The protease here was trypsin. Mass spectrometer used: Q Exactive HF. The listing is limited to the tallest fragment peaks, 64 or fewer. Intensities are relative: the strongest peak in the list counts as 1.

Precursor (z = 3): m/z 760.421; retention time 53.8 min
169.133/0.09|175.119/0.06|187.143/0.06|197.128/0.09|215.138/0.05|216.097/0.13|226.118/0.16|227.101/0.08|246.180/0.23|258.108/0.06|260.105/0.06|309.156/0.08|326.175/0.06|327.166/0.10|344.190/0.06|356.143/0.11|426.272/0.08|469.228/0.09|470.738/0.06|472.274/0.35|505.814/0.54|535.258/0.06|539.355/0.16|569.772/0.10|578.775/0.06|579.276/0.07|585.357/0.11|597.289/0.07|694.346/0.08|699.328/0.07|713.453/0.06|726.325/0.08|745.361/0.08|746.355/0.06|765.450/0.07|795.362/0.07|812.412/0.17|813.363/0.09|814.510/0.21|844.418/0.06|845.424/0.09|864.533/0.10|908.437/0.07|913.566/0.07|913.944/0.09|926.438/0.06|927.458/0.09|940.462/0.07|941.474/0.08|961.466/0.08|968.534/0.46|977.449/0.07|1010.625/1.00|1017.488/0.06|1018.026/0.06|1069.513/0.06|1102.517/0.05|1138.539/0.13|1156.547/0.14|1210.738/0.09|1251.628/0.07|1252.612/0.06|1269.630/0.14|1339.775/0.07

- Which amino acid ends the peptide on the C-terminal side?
  It is lysine (K).

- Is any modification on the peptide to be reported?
  None to report.

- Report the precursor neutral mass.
  2278.241 Da = 3 × (m/z − 1.00728).

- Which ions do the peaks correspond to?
  int(PV-CO) = 169.133; int(PV) = 197.128; b2 = 216.097; int(PE) = 227.101; y2 = 246.180; int(QE) = 258.108; b3-NH3 = 327.166; b3 = 344.190; int(PEE) = 356.143; int(PVTK) = 426.272; int(PEEI) = 469.228; b8^2 = 470.738; y4 = 472.274; y9^2 = 505.814; b9^2 = 535.258; int(PVTKL) = 539.355; b10-H2O^2 = 569.772; b10^2 = 578.775; b10^2 M+1 = 579.276; y5 = 585.357; int(PEEIQ) = 597.289; b6 = 699.328; y6 = 713.453; int(PEEIQE) = 726.325; b7 = 812.412; y7 = 814.510; y8 = 913.566; b8 = 940.462; y17^2 = 968.534; y9 = 1010.625; b9 = 1069.513; b10-H2O = 1138.539; b10 = 1156.547; y11 = 1210.738; b11-H2O = 1251.628; b11-NH3 = 1252.612; b11 = 1269.630; y12 = 1339.775

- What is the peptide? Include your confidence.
  TNKPEEIQESLPVTKLPEVK
ID confidence: secure
Alternatives: none

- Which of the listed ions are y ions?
  y2, y4, y5, y6, y7, y8, y9, y11, y12 and y17.

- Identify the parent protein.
  PBZ-type domain-containing protein (A0A7M7LJQ6), residues 167 to 186; the same sequence is also encoded elsewhere (other genes: 1).